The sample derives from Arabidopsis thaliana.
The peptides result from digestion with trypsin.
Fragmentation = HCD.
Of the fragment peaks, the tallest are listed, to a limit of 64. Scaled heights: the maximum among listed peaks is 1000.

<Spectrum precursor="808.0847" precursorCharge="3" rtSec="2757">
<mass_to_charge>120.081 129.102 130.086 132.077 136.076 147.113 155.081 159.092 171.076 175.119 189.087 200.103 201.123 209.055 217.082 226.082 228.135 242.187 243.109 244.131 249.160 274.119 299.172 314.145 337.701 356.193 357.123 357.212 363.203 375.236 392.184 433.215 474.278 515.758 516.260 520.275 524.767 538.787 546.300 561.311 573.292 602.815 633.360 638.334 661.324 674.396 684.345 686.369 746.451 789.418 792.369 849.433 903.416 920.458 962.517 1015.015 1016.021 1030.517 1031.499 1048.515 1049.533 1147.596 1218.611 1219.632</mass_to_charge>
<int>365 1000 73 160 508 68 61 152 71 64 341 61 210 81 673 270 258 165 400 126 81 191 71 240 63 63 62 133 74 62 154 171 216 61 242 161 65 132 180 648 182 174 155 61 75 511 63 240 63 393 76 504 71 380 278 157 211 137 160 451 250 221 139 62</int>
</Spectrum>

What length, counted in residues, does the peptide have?
It has 21 residues.

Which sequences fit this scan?
1) SELKDLYINQAVQMDISGNRK | 99%

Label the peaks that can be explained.
  129.102 y1-H2O
  130.086 y1-NH3
  136.076 Imm-Y
  147.113 y1
  189.087 a2
  200.103 internal-QA
  201.123 internal-IS
  217.082 b2
  228.135 internal-IN
  242.187 internal-LK
  243.109 internal-NQ
  244.131 internal-KD
  299.172 internal-QAV
  314.145 internal-NQA
  337.701 y6^2
  356.193 internal-INQ
  357.212 internal-LKD
  392.184 internal-DLY
  474.278 y4
  515.758 y9-H2O^2
  516.260 y9-NH3^2
  520.275 internal-KDLY
  524.767 y9^2
  538.787 b9^2
  561.311 y5
  573.292 b5
  602.815 b10^2
  638.334 b11^2
  674.396 y6
  686.369 b6
  789.418 y7
  849.433 b7
  920.458 y8
  962.517 b8
  1030.517 y9-H2O
  1031.499 y9-NH3
  1048.515 y9
  1147.596 y10
  1218.611 y11